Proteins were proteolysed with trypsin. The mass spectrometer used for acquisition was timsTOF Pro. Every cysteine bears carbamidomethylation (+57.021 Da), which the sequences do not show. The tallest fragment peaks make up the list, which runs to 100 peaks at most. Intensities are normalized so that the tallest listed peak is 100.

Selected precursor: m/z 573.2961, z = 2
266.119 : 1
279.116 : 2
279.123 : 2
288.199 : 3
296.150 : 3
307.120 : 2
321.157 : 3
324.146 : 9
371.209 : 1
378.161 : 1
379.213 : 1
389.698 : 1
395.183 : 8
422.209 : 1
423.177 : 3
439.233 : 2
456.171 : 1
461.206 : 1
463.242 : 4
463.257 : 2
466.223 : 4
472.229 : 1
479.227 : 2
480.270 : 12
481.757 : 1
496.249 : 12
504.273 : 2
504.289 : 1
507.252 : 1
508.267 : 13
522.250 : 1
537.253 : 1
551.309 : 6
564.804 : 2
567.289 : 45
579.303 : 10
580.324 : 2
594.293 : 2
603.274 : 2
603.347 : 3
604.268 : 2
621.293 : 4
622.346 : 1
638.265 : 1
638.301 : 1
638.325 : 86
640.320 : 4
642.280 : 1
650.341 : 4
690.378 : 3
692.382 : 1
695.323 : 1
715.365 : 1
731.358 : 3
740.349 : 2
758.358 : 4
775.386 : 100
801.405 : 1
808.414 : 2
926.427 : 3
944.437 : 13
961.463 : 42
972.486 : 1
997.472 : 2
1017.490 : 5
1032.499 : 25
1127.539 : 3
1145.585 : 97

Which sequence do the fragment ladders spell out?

The precursor, m/z 573.2961 with charge state 2+, has neutral mass 1144.578 Da.

y ladder from the C-terminus, baseline water + proton = 19.018:
y 439.233: +420.215 = residues left unassigned
y 496.249: +57.016 = G
y 567.289: +71.040 = A
y 638.325: +71.036 = A
y 775.386: +137.061 = H
y 961.463: +186.077 = W
y 1032.499: +71.036 = A
Last y -> MH+ (whole peptide): 113.09 = L/I

For the b series, read from the N-terminus and start from a proton (1.007):
b 371.209: +370.202 = residues left unassigned
b 508.267: +137.058 = H
b 579.303: +71.036 = A
b 650.341: +71.038 = A
b 808.414: +158.073 = possibly A + S, or G + T
Gap between the last b ion and the whole peptide (MH+, less water): 319.16 = possibly R + Y

Between the cleavages of b 808.414 and y 439.233, by the precursor mass: 101.05 = T

Result: LAWHAAGT{319.16}, incomplete where a mass is shown. L is written for L/I.

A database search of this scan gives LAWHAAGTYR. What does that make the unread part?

YR accounts for the 319.16 gap (calc. 319.164).
The peptide's calculated mass is 1144.578 Da.

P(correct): 99%
Peak assignments: y7 775.386, precursor 1145.585, y6 638.325, y5 567.289, y8 961.463, y9 1032.499, b4 508.267, y8-17 944.437, a4 480.270, y4 496.249, b5 579.303, internal-WH 324.146, internal-AWH 395.183, a5 551.309, y6-17 621.293, b6 650.341, internal-AWHA 466.223, y7-17 758.358, internal-WH-28 296.150, y2-17 321.157, y4-17 479.227, b8 808.414, y3 439.233, y8-18^2+ 472.229, y3-17 422.209, a6 622.346, b3 371.209